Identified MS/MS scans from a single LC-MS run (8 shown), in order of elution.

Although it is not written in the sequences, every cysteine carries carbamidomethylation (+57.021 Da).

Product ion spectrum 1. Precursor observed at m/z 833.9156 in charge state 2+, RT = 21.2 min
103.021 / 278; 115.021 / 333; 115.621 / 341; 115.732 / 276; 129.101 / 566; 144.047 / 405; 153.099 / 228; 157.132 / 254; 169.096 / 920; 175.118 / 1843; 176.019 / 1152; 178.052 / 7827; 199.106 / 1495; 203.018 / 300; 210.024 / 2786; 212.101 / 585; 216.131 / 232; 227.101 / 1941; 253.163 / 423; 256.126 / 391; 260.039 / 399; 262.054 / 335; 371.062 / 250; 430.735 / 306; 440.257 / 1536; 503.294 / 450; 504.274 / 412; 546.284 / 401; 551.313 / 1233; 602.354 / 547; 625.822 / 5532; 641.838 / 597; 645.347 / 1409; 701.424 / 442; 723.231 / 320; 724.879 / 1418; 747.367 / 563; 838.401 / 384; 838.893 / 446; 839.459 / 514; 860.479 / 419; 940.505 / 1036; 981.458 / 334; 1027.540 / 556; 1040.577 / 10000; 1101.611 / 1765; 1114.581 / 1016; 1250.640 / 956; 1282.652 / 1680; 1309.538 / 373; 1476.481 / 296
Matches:
1) SAPEPASSTGAATVPAPR - 90%
Intensity explained: 16% | Bonds covered: 8 of 17 | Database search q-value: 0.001
Peak assignments: 175.118: y1; 256.126: b3; 440.257: y4; 641.838: y14²⁺; 839.459: y9; 940.505: y10; 1027.540: y11; 1114.581: y12; 1282.652: y14

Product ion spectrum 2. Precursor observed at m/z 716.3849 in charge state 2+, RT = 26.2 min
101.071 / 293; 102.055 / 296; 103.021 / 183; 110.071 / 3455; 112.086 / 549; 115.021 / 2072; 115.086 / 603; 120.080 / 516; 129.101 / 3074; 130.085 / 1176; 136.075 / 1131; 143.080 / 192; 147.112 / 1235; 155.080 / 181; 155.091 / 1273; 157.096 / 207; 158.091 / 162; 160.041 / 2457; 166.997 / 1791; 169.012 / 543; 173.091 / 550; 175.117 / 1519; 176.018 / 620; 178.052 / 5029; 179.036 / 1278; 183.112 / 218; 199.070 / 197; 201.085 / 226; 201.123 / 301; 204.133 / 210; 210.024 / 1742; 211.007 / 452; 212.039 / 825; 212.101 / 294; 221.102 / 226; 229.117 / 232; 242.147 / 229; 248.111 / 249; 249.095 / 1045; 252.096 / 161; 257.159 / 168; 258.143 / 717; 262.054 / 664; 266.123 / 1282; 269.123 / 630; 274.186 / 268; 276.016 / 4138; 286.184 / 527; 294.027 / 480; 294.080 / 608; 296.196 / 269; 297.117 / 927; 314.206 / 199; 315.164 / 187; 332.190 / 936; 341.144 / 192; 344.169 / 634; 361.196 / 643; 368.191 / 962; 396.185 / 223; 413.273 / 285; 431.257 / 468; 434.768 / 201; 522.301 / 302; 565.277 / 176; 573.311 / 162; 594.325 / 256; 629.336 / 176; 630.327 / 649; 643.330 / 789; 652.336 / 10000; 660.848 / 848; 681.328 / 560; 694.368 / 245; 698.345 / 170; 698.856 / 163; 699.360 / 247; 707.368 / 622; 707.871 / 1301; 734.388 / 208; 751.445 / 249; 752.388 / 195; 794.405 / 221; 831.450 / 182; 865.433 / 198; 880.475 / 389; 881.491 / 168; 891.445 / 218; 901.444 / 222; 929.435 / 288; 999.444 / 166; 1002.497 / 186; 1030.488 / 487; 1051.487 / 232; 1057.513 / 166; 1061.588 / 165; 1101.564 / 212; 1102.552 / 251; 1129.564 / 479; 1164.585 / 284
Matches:
1) (-17.03)-QGAGVRETFTVRK - 90%
Intensity explained: 22% | Bonds covered: 8 of 12 | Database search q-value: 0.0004
Peak assignments: 101.071: Imm-Q; 102.055: Imm-E; 112.086: Imm-R-NH3; 120.080: Imm-F; 129.101: y1-H2O; 130.085: y1-NH3; 147.112: y1; 212.101: a3; 269.123: a4; 286.184: y2-NH3; 297.117: b4; 368.191: a5; 396.185: b5; 565.277: b11²⁺; 643.330: b12²⁺; 681.328: b7; 707.368: parent-H2O²⁺; 707.871: parent-NH3²⁺; 751.445: y6; 880.475: y7; 901.444: a9; 929.435: b9; 1002.497: a10; 1030.488: b10; 1101.564: a11; 1129.564: b11

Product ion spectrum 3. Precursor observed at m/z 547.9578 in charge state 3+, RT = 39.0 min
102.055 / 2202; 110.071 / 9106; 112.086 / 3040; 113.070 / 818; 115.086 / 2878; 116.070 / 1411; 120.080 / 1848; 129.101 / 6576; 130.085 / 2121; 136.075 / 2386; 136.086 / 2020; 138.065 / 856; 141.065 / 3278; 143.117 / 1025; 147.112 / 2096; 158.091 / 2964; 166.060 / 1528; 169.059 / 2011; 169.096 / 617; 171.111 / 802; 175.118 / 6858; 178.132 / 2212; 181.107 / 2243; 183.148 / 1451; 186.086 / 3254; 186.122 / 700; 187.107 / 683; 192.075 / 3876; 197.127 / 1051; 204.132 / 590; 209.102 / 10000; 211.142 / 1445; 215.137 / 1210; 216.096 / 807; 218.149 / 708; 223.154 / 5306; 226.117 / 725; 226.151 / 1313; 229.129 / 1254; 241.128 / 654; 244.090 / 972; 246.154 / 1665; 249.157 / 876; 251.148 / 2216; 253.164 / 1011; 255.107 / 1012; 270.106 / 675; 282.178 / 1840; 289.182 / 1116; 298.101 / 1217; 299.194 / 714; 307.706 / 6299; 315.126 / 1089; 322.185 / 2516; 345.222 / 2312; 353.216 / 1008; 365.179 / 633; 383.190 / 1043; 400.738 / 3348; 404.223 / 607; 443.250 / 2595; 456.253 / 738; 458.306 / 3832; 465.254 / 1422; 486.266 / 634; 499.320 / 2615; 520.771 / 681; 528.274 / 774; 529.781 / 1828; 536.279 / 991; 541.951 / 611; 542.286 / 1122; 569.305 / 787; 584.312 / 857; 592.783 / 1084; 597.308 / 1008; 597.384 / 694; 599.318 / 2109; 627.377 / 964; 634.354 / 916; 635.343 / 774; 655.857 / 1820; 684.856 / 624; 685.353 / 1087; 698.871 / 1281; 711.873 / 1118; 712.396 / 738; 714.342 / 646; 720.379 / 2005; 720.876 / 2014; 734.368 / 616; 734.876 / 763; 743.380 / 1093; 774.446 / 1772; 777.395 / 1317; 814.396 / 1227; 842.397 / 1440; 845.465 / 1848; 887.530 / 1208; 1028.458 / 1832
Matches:
1) ANELREEADRLVAR - 99%
Intensity explained: 39% | Bonds covered: 10 of 13 | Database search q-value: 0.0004
Peak assignments: 102.055: Imm-E; 112.086: Imm-R-NH3; 158.091: a2; 169.059: b2-NH3; 175.118: y1; 186.086: b2; 229.129: y2-NH3; 246.154: y2; 298.101: b3-NH3; 299.194: y5-NH3²⁺; 307.706: y5²⁺; 315.126: b3; 345.222: y3; 400.738: y7²⁺; 443.250: y11³⁺; 456.253: y8-H2O²⁺; 458.306: y4; 465.254: y8²⁺; 486.266: y12³⁺; 520.771: y9-H2O²⁺; 528.274: int ELRE; 529.781: y9²⁺; 541.951: parent-H2O³⁺; 542.286: parent-NH3³⁺; 584.312: b5; 592.783: b10²⁺; 597.384: y5-NH3; 599.318: y10-NH3²⁺; 655.857: y11-NH3²⁺; 720.379: y12-NH3²⁺; 720.876: y12-NH3²⁺ M+1; 734.368: b13²⁺; 777.395: y13-NH3²⁺; 814.396: a7; 842.397: b7; 1028.458: b9

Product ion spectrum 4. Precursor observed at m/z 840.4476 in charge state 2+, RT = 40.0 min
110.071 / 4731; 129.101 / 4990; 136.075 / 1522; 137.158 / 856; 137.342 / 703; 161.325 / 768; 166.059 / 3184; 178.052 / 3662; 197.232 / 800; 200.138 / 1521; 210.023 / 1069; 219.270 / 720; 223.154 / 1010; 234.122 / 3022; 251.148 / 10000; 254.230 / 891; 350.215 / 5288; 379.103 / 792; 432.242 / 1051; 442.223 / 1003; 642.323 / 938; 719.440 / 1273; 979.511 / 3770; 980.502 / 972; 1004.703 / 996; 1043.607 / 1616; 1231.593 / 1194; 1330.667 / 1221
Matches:
1) IHVVTGVIEGENPSTK - 90%
Intensity explained: 50% | Bonds covered: 4 of 15 | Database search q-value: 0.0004
Peak assignments: 110.071: Imm-H; 129.101: y1-H2O; 223.154: a2; 251.148: b2; 350.215: b3; 432.242: y4; 1231.593: y12; 1330.667: y13

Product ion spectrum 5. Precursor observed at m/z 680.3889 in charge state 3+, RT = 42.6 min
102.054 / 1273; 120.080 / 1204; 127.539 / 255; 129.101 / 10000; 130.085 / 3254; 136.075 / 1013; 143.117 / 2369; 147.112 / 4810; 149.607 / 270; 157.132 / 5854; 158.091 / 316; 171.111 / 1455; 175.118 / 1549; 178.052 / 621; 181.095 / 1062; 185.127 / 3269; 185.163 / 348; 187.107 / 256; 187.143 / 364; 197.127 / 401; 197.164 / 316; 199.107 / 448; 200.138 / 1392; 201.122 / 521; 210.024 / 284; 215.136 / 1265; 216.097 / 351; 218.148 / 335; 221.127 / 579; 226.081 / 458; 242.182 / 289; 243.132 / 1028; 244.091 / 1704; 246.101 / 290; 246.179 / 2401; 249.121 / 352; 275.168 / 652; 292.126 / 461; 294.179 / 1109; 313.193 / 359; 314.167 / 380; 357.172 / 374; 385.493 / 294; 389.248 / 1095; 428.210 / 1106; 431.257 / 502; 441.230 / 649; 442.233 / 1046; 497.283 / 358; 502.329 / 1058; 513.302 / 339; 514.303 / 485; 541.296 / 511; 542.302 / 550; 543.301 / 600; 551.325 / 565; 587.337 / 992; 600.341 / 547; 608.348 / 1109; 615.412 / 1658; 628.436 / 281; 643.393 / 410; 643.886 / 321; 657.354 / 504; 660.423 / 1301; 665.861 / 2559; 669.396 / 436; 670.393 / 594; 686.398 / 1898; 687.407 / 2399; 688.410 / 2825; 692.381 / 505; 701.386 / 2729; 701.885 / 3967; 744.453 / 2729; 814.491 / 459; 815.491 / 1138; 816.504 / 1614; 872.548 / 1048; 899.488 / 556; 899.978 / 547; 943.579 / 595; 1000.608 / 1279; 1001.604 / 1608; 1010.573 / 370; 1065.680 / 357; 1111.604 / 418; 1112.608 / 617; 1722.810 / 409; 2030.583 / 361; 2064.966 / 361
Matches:
1) KLAGGKRVENVEDVLGVGAK - 90%
Intensity explained: 23% | Bonds covered: 5 of 19 | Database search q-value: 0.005
Peak assignments: 102.054: Imm-E; 129.101: y1-H2O; 130.085: y1-NH3; 147.112: y1; 200.138: y2-H2O; 201.122: y2-NH3; 218.148: y2; 242.182: b2; 275.168: y3; 431.257: y5; 899.488: y18²⁺

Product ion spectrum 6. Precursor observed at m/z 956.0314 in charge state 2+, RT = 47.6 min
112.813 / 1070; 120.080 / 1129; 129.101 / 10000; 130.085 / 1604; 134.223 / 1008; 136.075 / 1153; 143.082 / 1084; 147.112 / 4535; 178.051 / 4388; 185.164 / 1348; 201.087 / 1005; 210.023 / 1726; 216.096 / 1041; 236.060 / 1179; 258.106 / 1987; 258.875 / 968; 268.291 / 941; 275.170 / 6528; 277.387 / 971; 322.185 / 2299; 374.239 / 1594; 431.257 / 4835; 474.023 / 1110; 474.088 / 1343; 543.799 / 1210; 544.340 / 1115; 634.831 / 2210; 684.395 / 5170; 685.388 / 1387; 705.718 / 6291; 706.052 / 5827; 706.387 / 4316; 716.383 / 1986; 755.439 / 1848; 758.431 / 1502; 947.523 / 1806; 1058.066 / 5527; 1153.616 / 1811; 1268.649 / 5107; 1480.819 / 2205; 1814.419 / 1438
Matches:
1) LAGGKRVENVEDVLGVGAK - 90%
Intensity explained: 42% | Bonds covered: 7 of 18 | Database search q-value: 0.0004
Peak assignments: 129.101: y1-H2O; 130.085: y1-NH3; 147.112: y1; 275.170: y3; 374.239: y4; 431.257: y5; 544.340: y6; 634.831: b12²⁺; 758.431: y8; 947.523: parent-NH3²⁺; 1153.616: b11; 1268.649: b12; 1480.819: b14

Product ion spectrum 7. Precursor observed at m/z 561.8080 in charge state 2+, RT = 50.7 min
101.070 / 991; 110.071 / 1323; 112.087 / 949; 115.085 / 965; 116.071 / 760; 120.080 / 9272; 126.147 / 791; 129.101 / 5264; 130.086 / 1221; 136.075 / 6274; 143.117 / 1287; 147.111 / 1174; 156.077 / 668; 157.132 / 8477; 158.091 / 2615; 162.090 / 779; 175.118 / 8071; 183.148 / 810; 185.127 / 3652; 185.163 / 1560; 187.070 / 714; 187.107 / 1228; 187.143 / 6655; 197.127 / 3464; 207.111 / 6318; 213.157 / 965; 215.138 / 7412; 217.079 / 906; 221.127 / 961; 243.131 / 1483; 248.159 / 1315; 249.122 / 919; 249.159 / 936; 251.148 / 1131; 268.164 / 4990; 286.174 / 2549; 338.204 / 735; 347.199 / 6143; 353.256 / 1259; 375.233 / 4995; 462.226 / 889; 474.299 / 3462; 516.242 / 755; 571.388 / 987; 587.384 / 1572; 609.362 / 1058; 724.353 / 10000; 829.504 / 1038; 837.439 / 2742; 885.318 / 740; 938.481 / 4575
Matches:
1) ALTLYVDTAR - 99%
Intensity explained: 57% | Bonds covered: 6 of 9 | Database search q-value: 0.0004
Peak assignments: 112.087: Imm-R-NH3; 136.075: Imm-Y; 157.132: a2; 158.091: y1-NH3; 175.118: y1; 185.127: b2; 187.143: int LT-CO; 197.127: int LT-H2O; 215.138: int LT; 217.079: int DT; 268.164: b3-H2O; 286.174: b3; 347.199: y3; 462.226: y4; 724.353: y6; 837.439: y7; 938.481: y8

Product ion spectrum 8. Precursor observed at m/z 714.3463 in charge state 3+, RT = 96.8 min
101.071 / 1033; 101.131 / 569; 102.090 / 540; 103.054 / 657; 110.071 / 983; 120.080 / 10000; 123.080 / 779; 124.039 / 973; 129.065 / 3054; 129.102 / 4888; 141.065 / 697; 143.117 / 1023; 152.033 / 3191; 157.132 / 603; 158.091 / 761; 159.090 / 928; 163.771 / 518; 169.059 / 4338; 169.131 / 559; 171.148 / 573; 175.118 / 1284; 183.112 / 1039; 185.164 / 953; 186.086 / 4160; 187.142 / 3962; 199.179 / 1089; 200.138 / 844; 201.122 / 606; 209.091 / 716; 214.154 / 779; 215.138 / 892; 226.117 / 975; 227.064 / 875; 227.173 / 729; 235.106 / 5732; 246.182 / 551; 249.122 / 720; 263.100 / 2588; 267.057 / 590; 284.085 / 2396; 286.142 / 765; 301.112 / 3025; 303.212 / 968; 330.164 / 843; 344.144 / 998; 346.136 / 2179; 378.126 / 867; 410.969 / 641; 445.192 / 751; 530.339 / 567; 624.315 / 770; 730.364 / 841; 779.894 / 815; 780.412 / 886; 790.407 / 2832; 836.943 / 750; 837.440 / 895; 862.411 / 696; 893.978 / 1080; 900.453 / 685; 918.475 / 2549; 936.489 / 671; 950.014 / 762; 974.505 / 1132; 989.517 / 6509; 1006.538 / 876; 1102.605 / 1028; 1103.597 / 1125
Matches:
1) GQDFTLDDFLAQMEQVRK - 90%
Intensity explained: 44% | Bonds covered: 7 of 17 | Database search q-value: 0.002
Peak assignments: 101.071: Imm-Q; 120.080: Imm-F; 129.102: y1-H2O; 158.091: a2; 169.059: b2-NH3; 186.086: b2; 284.085: b3-NH3; 301.112: b3; 303.212: y2; 330.164: int TLD; 344.144: int LDD; 378.126: int DDF; 445.192: int TLDD; 530.339: y4; 918.475: y7; 989.517: y8; 1102.605: y9

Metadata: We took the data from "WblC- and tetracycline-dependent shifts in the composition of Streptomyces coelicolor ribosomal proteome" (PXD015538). Sample species: Streptomyces coelicolor A3(2). Recorded for this sample: strain: A3(2); material: 70S ribosome fraction; genotype: wblC deletion mutant; treatment: tetracycline; dose: 0.25 µg/ml; time: 2 h. Protease used: trypsin. The fragmentation method was HCD, and the measurements were made on Q Exactive.